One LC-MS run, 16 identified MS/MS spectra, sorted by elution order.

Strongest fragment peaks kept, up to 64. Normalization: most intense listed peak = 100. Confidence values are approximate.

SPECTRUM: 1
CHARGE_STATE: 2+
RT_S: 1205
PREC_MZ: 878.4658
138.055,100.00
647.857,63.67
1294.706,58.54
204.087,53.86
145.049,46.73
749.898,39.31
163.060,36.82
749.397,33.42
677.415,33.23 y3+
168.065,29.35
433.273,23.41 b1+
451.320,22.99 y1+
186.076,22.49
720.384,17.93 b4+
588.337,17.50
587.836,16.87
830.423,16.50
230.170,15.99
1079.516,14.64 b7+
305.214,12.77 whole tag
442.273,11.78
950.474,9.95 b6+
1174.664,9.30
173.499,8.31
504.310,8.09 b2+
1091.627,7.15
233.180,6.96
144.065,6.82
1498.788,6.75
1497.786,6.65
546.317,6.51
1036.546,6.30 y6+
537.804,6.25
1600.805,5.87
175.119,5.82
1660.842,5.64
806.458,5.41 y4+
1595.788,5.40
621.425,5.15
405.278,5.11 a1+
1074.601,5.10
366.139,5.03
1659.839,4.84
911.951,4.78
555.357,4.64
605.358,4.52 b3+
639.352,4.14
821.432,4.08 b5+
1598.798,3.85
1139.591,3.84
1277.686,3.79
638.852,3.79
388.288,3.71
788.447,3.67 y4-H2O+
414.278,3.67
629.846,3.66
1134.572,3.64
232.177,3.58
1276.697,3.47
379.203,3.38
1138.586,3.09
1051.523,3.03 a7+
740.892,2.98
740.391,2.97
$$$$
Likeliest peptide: (+304.21)-QATDTEEPEK(+304.21)
Probability correct: 99%
Mods: a TMTpro tag on the N-terminus and a TMTpro tag on K10
Theoretical neutral mass: 1754.9184 Da
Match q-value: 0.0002

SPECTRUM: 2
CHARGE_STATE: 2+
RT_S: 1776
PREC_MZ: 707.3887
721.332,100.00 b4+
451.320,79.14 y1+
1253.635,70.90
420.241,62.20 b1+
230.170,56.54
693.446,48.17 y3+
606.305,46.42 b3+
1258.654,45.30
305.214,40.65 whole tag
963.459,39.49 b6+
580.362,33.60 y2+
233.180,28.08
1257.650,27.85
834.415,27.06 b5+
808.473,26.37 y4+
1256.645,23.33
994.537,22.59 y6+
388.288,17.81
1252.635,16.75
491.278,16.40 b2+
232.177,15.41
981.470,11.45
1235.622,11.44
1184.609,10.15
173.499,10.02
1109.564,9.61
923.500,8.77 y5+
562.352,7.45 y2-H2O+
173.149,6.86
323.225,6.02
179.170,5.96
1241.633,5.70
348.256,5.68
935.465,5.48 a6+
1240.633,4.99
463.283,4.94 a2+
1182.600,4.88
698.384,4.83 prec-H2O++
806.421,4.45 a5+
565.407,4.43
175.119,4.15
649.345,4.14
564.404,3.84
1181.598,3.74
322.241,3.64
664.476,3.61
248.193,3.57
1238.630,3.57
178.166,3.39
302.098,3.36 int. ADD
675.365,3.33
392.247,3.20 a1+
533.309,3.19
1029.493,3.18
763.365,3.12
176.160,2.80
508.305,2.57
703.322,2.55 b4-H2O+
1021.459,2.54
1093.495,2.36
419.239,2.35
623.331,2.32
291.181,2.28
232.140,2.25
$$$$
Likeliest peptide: (+304.21)-DADDLEK(+304.21)
Probability correct: 99%
Mods: a TMTpro tag on the N-terminus and a TMTpro tag on K7
Theoretical neutral mass: 1412.7644 Da
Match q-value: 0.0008

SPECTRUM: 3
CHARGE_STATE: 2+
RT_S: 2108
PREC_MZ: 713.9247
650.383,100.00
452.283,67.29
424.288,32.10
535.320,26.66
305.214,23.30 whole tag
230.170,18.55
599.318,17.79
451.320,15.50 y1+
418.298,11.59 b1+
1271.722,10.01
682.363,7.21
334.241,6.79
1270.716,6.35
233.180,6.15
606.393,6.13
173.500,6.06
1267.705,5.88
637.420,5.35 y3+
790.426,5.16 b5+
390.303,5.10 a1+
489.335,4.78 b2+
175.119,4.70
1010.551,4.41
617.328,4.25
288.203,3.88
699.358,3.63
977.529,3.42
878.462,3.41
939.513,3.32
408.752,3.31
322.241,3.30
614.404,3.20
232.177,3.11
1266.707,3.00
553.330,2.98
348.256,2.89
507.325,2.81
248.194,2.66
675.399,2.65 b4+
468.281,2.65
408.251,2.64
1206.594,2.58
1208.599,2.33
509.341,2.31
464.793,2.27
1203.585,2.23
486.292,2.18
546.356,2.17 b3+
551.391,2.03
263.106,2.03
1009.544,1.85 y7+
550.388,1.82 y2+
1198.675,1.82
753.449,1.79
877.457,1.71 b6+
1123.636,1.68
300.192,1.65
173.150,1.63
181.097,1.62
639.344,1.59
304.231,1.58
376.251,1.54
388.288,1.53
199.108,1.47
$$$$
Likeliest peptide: (+304.21)-LAGEDSVK(+304.21)
Probability correct: 90%
Mods: a TMTpro tag on the N-terminus and a TMTpro tag on K8
Theoretical neutral mass: 1425.8324 Da
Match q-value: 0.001

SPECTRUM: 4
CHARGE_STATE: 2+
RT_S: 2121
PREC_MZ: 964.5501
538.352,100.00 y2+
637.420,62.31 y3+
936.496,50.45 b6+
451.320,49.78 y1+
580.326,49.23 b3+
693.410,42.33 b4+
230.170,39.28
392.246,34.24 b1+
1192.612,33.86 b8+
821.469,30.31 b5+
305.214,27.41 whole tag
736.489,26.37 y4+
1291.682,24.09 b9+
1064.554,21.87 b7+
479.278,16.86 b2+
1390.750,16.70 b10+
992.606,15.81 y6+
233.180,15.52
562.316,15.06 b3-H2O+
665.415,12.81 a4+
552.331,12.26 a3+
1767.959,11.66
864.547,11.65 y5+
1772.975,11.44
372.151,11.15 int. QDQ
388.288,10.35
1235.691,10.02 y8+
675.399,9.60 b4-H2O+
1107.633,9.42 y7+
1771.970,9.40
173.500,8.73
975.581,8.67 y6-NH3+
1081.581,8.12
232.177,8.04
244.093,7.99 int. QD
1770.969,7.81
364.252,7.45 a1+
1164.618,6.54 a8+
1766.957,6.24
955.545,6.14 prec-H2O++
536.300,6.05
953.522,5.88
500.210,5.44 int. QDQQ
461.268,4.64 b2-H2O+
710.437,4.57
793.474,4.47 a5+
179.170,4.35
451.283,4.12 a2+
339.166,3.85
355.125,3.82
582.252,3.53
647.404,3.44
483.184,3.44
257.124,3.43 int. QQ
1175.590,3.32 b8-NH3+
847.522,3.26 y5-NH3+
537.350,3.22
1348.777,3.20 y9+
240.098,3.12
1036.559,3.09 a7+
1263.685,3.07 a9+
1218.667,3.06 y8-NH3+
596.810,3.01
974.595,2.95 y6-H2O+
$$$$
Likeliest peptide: (+304.21)-SSTIQDQQVVSK(+304.21)
Probability correct: 99%
Mods: a TMTpro tag on the N-terminus and a TMTpro tag on K12
Theoretical neutral mass: 1927.0872 Da
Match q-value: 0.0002

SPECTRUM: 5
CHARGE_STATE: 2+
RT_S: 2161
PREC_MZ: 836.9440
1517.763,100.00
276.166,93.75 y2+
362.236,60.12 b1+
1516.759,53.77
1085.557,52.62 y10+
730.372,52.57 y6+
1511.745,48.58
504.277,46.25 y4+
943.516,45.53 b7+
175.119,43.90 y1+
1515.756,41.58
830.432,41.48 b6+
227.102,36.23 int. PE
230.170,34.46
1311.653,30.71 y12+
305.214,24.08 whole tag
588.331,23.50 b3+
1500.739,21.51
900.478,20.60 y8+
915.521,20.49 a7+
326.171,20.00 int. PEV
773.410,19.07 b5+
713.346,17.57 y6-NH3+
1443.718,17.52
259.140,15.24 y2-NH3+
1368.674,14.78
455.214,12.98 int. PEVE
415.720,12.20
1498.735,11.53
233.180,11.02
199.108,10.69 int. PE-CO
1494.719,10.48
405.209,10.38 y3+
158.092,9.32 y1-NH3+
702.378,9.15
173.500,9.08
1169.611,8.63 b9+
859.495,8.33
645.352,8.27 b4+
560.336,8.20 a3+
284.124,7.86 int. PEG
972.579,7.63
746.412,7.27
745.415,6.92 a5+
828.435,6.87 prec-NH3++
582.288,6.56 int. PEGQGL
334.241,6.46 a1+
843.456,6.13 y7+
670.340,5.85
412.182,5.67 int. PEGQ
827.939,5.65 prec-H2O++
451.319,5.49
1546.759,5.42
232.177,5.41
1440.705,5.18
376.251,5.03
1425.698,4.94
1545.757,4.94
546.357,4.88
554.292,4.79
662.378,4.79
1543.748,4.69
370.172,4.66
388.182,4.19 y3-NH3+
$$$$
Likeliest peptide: (+304.21)-GPEGQGLPEVETR
Probability correct: 99%
Mods: a TMTpro tag on the N-terminus
Theoretical neutral mass: 1671.8753 Da
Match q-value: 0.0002

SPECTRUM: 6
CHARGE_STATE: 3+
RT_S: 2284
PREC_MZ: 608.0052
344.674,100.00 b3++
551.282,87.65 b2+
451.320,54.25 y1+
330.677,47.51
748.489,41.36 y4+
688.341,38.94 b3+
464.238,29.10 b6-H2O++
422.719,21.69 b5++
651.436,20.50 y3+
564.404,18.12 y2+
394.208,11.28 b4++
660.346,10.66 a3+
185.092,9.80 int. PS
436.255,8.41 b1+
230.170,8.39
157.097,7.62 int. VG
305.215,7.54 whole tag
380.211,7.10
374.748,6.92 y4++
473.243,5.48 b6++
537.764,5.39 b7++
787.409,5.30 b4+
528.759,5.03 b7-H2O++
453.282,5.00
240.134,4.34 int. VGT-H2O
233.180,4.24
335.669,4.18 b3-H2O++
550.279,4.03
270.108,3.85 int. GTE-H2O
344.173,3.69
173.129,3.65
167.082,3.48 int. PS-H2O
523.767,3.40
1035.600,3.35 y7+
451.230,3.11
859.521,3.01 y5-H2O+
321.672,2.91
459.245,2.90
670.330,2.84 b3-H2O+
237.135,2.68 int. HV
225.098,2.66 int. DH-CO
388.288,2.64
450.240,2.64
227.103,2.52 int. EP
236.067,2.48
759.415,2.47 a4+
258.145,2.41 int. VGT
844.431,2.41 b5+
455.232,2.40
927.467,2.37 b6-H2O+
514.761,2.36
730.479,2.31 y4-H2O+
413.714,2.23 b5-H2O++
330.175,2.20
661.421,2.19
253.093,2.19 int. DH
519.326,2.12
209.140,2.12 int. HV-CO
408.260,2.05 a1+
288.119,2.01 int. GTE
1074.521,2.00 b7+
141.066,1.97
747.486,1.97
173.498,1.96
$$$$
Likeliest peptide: (+304.21)-MDHVGTEPSIK(+304.21)
Probability correct: 99%
Mods: a TMTpro tag on the N-terminus and a TMTpro tag on K11
Theoretical neutral mass: 1820.9952 Da
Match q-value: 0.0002

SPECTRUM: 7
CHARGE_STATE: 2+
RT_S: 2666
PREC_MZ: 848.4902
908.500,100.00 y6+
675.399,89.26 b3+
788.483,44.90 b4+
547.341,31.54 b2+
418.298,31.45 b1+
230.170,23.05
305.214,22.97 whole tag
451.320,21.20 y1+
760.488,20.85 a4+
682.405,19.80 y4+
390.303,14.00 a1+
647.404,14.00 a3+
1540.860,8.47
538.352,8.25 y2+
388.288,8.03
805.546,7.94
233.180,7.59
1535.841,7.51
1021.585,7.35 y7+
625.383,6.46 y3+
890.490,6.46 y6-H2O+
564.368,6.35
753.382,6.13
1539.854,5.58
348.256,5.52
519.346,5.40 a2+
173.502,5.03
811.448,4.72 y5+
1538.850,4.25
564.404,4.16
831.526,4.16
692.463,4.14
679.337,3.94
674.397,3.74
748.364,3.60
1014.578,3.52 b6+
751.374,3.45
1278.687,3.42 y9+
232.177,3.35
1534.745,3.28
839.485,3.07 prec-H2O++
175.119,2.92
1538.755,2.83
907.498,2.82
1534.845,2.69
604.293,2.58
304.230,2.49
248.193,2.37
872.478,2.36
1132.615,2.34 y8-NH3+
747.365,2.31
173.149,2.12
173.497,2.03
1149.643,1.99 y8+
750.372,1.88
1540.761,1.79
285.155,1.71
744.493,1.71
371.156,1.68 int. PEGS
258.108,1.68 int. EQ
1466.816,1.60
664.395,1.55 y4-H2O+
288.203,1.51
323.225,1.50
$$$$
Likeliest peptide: (+304.21)-LEQIPEGSSK(+304.21)
Probability correct: 99%
Mods: a TMTpro tag on the N-terminus and a TMTpro tag on K10
Theoretical neutral mass: 1694.9700 Da
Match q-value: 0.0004

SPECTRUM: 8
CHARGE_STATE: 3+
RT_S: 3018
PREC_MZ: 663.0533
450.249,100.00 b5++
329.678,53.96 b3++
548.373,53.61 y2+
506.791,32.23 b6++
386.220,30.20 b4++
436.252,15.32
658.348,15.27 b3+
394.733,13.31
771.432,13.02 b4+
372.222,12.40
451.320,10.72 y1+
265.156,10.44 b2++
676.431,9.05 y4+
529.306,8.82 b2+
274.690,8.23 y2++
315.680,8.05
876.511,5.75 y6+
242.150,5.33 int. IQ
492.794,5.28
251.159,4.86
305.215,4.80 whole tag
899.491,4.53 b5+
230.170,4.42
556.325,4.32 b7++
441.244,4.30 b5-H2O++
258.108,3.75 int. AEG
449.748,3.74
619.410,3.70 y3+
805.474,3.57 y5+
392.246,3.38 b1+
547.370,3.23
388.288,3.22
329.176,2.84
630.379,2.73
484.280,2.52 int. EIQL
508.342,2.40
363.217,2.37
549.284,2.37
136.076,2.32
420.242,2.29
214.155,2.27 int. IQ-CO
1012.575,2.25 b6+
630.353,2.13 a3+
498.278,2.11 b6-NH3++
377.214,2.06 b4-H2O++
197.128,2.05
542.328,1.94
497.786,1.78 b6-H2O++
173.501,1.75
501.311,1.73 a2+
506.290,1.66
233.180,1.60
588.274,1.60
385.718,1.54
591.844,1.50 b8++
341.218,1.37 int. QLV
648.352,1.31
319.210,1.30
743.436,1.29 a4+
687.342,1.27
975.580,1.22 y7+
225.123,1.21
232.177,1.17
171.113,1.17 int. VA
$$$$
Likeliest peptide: (+304.21)-SHEIQLVAEGAPK(+304.21)
Probability correct: 99%
Mods: a TMTpro tag on the N-terminus and a TMTpro tag on K13
Theoretical neutral mass: 1986.1395 Da
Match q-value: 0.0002

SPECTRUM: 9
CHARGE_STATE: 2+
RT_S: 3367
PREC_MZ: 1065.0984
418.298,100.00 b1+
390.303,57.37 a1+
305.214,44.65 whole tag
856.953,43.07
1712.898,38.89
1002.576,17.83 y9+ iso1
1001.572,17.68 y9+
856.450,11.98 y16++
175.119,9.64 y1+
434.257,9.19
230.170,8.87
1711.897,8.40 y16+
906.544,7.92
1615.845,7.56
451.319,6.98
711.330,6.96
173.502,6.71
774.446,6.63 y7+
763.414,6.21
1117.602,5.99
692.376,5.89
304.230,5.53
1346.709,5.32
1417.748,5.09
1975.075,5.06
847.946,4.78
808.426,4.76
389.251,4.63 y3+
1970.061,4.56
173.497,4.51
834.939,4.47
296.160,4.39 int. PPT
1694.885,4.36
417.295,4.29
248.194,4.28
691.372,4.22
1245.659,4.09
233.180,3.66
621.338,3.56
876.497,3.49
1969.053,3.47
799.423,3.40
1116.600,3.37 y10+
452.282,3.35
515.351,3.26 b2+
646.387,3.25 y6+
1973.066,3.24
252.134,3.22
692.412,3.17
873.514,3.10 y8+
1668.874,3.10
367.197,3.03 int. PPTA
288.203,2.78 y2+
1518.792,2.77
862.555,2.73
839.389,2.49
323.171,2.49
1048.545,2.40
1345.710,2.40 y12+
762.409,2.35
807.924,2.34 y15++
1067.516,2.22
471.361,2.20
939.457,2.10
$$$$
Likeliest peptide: (+304.21)-LPPTATQDQVQGTVTIR
Probability correct: 99%
Mods: a TMTpro tag on the N-terminus
Theoretical neutral mass: 2128.1813 Da
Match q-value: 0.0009

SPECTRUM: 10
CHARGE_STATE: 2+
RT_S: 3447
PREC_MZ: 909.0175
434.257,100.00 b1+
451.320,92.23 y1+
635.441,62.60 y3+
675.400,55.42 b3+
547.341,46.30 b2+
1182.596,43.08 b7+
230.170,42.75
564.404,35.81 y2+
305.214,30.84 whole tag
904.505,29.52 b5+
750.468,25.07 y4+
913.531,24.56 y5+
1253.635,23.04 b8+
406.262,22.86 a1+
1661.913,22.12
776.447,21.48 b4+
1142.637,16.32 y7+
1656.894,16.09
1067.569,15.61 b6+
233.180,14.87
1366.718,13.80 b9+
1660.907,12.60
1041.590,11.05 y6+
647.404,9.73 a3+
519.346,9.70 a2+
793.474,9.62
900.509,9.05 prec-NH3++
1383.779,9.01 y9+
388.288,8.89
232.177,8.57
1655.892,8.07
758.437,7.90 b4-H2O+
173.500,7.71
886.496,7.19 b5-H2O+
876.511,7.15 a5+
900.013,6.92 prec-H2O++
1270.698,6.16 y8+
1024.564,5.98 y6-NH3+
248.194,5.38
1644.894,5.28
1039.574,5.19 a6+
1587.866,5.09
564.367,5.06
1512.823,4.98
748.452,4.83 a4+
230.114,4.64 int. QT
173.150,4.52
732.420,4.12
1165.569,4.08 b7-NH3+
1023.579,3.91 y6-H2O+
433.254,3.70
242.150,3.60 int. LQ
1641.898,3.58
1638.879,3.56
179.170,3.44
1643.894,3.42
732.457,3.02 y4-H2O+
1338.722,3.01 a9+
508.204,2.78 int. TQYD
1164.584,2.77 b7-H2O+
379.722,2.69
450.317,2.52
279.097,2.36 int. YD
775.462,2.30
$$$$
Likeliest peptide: (+304.21)-ELQTQYDALK(+304.21)
Probability correct: 99%
Mods: a TMTpro tag on the N-terminus and a TMTpro tag on K10
Theoretical neutral mass: 1816.0228 Da
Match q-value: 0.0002

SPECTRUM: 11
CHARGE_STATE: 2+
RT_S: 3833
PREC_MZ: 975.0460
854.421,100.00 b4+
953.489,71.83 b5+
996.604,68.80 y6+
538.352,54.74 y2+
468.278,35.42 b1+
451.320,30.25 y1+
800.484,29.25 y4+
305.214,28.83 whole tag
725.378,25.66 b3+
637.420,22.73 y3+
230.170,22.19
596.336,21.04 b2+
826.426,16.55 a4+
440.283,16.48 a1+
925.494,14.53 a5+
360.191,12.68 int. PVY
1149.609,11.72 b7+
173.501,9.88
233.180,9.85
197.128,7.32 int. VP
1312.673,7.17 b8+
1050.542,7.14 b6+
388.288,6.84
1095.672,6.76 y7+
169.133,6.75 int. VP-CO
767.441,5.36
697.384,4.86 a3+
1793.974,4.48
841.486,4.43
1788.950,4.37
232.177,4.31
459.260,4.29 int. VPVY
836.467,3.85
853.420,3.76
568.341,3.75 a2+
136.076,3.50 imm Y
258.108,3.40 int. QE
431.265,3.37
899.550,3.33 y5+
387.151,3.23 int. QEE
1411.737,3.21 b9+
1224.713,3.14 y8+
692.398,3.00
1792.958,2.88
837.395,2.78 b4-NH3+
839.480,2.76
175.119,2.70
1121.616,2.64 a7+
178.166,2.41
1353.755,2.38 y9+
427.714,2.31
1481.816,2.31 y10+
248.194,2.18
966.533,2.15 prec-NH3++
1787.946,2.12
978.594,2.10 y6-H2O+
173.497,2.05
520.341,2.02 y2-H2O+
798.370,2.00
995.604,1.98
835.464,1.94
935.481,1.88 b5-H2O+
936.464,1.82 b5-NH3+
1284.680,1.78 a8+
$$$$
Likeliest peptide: (+304.21)-YQEEVPVYVSK(+304.21)
Probability correct: 99%
Mods: a TMTpro tag on the N-terminus and a TMTpro tag on K11
Theoretical neutral mass: 1948.0803 Da
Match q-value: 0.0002

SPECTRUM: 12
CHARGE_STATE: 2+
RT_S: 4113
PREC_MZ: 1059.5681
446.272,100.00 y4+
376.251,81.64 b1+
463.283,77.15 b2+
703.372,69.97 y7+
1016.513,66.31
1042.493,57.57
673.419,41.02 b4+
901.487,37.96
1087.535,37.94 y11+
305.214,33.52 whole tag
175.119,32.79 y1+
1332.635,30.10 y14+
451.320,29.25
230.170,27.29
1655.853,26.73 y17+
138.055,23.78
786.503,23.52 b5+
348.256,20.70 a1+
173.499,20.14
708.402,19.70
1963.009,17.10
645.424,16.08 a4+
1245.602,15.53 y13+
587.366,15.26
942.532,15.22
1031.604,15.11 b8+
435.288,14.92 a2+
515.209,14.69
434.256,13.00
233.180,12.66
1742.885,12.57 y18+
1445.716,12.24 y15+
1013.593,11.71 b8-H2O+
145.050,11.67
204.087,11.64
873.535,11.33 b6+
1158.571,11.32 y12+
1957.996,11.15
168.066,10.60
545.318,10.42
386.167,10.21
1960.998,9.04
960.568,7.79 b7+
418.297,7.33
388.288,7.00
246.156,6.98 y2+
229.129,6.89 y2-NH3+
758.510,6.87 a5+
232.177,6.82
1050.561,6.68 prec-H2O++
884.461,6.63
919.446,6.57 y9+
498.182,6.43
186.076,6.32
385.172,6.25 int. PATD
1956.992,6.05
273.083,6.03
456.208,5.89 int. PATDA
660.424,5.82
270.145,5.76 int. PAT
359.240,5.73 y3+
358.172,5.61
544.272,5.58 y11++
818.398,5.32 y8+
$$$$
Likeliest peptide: (+304.21)-ASPLLSSAPATDAADSIAR
Probability correct: 99%
Mods: a TMTpro tag on the N-terminus
Theoretical neutral mass: 2117.1289 Da
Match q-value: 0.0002

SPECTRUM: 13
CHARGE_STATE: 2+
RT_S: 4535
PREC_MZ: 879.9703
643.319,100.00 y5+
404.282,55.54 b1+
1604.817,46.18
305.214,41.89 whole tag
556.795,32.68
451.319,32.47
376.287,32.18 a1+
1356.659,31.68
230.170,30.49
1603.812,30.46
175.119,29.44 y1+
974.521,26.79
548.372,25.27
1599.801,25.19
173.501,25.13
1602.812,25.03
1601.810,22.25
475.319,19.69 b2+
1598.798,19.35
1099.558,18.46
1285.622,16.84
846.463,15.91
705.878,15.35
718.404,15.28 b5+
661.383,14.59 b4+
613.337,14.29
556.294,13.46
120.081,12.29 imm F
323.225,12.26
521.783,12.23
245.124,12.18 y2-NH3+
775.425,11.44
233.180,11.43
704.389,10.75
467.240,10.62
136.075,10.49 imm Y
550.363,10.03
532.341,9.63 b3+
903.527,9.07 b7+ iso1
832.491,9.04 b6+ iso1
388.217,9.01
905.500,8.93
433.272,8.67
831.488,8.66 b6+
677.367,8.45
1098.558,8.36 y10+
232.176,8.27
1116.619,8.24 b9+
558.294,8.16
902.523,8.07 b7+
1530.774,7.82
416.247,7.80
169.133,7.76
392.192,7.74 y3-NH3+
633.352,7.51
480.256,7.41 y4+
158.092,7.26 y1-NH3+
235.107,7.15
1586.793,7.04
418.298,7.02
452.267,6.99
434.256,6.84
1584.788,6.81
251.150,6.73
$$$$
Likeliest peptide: (+304.21)-VAGEGLAVDYAFSR
Probability correct: 99%
Mods: a TMTpro tag on the N-terminus
Theoretical neutral mass: 1757.9273 Da
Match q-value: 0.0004

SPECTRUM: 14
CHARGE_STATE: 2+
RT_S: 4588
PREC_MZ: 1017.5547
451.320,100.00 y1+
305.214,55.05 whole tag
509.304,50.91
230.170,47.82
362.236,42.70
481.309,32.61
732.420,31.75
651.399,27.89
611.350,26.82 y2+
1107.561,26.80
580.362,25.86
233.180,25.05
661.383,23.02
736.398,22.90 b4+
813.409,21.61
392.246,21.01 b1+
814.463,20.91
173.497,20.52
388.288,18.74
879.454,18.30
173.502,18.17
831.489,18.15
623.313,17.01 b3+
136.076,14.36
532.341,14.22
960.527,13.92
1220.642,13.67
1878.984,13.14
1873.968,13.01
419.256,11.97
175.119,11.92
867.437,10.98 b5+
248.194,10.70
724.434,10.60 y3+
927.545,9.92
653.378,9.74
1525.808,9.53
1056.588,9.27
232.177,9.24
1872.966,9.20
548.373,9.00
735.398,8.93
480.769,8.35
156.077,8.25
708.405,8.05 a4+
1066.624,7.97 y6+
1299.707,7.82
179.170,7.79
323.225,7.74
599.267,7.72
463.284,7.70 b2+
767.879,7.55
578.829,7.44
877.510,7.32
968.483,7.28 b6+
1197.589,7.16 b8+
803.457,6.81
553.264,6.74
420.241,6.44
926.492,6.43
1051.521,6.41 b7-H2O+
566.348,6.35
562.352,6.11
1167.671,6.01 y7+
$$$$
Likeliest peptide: (+304.21)-SAC(+57.02)LMTTQLIC(+57.02)K(+304.21)
Probability correct: 99%
Mods: a TMTpro tag on the N-terminus, carbamidomethylation on C3, carbamidomethylation on C11 and a TMTpro tag on K12
Theoretical neutral mass: 2033.0969 Da
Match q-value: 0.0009

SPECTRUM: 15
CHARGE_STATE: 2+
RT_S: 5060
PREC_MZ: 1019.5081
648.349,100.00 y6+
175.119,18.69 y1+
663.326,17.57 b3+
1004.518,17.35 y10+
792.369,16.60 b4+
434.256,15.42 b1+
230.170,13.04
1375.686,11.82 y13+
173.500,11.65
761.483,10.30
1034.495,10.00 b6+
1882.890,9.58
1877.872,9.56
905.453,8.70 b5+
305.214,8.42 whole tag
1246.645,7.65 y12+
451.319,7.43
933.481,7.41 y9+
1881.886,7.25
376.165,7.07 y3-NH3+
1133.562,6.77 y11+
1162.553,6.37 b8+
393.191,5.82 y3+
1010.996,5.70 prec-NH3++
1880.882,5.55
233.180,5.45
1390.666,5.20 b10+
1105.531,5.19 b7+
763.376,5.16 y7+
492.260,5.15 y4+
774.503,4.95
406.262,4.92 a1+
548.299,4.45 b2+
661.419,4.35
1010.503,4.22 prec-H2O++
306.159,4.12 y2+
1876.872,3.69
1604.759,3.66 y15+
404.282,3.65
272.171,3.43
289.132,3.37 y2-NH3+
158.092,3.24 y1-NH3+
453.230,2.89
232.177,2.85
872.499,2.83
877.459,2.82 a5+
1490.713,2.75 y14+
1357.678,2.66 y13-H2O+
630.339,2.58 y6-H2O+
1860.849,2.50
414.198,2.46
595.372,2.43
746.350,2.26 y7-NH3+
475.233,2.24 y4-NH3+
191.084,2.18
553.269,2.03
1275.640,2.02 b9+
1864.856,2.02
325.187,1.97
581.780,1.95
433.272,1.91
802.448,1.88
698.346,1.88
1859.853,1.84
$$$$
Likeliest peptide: (+304.21)-ENDEIEAGIDGVVSMR
Probability correct: 99%
Mods: a TMTpro tag on the N-terminus
Theoretical neutral mass: 2037.0009 Da
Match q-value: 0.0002

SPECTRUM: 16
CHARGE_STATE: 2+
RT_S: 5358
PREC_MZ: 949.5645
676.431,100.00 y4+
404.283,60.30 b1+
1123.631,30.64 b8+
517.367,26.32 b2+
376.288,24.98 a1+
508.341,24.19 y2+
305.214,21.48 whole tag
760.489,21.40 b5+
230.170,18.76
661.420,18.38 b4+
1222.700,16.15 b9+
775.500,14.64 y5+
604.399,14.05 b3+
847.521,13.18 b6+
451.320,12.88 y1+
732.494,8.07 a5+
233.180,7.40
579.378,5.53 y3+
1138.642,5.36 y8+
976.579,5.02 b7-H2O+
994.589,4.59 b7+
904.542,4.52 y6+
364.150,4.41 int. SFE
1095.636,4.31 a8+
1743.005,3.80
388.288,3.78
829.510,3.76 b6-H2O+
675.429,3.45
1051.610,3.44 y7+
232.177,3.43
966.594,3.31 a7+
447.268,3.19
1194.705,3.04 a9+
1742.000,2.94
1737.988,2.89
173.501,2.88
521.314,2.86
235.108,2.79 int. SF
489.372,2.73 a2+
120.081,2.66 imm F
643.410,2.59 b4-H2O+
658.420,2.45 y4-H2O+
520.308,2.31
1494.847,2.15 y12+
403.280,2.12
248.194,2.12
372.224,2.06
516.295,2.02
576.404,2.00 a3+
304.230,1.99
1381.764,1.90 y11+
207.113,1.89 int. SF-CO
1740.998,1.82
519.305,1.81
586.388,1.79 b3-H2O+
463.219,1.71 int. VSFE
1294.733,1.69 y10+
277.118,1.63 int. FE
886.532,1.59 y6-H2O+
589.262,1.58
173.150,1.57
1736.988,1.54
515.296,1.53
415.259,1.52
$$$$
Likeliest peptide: (+304.21)-VLSGVSFEVPAGK(+304.21)
Probability correct: 99%
Mods: a TMTpro tag on the N-terminus and a TMTpro tag on K13
Theoretical neutral mass: 1897.1170 Da
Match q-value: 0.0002

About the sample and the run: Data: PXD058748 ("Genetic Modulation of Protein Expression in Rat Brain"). The specimen is from Rattus norvegicus. The sample: material: whole brain. The peptides result from digestion with trypsin. Spectra from Orbitrap Fusion, fragmentation method HCD.